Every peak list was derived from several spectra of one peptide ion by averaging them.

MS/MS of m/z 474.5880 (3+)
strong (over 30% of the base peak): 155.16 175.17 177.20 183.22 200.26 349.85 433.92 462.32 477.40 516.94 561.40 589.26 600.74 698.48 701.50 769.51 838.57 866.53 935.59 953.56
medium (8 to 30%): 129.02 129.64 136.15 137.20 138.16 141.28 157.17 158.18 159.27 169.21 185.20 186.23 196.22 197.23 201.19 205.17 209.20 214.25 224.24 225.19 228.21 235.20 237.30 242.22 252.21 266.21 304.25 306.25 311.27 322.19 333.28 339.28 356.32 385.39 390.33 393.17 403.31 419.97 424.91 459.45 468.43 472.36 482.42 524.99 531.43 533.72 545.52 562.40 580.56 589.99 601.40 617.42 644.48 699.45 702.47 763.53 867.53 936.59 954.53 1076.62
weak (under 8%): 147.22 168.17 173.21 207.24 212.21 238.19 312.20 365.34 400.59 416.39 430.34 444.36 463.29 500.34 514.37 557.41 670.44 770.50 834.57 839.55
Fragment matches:
  175.17 y1
  333.28 y3
  462.32 y4
  561.40 y5
  698.48 y6
  349.85 y6²⁺
  769.51 y7
  385.39 y7²⁺
  866.53 y8
  433.92 y8²⁺
  953.56 y9
  477.40 y9²⁺
  228.21 b2
  545.52 b10²⁺
  157.17 y1-H2O
  444.36 y4-H2O
  339.28 b3-NH3
  200.26 a2
  356.32 b3 or y10³⁺
  463.29 y4 13C
  562.40 y5 13C
  699.45 y6 13C
  770.50 y7 13C
  867.53 y8 13C
  954.53 y9 13C
Matches:
#1 NLQLSPAHVEASR [firm]
Elemental formula: C60H100N20O20
Bonds covered: 9 of 12
Order not shown by the fragments: N1-L2, Q3-L4, A11-S12

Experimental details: Sample origin: Zea mays. The technique used to fragment the peptides was HCD. Low-resolution MS/MS; allow 0.5 m/z on fragment masses.